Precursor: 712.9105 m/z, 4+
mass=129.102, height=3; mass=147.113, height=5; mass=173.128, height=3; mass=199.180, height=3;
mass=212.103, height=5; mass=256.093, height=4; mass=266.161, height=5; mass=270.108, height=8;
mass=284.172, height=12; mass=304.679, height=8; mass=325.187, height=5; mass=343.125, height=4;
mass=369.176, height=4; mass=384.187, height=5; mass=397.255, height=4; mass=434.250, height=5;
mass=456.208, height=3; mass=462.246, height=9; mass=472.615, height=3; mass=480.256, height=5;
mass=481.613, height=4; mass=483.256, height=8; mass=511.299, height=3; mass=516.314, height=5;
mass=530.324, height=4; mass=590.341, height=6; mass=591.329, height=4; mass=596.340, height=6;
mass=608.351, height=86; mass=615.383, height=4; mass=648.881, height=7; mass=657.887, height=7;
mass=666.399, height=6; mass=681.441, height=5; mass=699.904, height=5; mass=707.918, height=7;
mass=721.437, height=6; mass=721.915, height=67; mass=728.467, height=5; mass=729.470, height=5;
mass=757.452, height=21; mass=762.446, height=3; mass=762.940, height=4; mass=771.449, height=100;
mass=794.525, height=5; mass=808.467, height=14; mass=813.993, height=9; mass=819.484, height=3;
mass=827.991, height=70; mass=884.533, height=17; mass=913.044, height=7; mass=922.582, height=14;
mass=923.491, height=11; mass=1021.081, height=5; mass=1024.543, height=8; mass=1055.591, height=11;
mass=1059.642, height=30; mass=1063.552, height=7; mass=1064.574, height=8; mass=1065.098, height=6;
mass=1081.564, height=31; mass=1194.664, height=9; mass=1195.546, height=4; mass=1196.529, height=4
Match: (+57.02)-LLRGLAIQHPGTQVLIGTDSIPNLHK - toss-up, 60%
Precursor neutral mass: 2847.613 Da
Fragment matches:
ion	m/z
y1-18	129.102
y1	147.113
int. PN	212.103
y2-18	266.161
y2	284.172
y5^2	304.679
int. IPN	325.187
int. PGTQ	384.187
y3	397.255
y8^2	462.246
b13^3	481.613
int. PGTQV	483.256
y4	511.299
b9^2	530.324
y5-17	591.329
int. PGTQVL	596.340
y5	608.351
b12-18^2	648.881
b12^2	657.887
b6	681.441
y6	721.437
b13^2	721.915
b14-18^2	762.446
b14-17^2	762.940
b14^2	771.449
b7	794.525
y7	808.467
b15-17^2	819.484
b15^2	827.991
b16^2	884.533
b17^2	913.044
b8	922.582
y8	923.491
b19^2	1021.081
y9	1024.543
b20-18^2	1055.591
b9	1059.642
y10-18	1063.552
y10	1081.564

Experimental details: Digestion: trypsin. MS2 spectra: HCD, acquired on Orbitrap Exploris 480.